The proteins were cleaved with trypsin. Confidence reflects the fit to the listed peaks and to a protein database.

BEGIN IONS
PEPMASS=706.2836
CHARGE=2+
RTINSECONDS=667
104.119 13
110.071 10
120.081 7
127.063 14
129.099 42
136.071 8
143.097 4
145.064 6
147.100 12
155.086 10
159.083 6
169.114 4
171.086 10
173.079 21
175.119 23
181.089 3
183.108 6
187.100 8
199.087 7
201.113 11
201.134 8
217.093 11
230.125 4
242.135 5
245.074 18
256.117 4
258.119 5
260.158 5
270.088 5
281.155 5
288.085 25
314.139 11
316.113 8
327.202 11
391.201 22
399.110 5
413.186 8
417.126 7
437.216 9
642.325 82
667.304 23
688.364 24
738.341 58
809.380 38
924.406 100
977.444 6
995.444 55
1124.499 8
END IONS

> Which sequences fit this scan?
{"GDDEAN(deam)AATEFDR": "very high, 99%"}

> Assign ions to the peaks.
Imm-F	120.081
a(2)	145.064
y(1)	175.119
b(3)	288.085
internal DEA	316.113
b(4)-H2O	399.110
b(4)	417.126
y(3)	437.216
y(5)	667.304
y(6)	738.341
y(7)	809.380
y(8)	924.406
y(9)	995.444

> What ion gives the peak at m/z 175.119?
m/z 175.119 is y(1): the last residue (R), charge 1+.

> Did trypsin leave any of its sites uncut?
Missed cleavages: none.